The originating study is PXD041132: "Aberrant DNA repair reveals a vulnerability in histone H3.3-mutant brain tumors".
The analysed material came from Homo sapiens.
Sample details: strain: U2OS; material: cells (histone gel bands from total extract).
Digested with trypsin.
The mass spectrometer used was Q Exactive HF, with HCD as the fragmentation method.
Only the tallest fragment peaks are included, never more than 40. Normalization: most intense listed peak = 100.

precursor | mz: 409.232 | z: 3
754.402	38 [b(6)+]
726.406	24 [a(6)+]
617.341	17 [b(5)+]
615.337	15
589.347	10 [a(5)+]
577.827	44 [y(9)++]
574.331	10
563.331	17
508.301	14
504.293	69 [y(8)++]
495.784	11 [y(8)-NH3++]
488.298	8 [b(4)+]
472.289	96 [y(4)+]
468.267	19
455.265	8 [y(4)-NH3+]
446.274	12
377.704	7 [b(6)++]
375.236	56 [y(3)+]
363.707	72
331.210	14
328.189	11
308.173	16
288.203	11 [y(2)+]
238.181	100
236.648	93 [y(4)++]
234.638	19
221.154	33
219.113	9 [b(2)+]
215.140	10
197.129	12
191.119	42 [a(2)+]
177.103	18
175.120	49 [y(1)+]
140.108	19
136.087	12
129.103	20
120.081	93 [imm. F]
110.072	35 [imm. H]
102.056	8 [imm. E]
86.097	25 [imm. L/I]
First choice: AFLREHPSLR - 0.99
PTMs: none
Formula: C55H88N18O14
Calculated mass: 1224.6727 Da
Matched intensity: 63%
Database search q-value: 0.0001
Source protein: Surfeit locus protein 2 (SURF2, Q15527)
Location: 10-19
Protein's organism: Homo sapiens
Order not fixed by the main ion series: L3-R4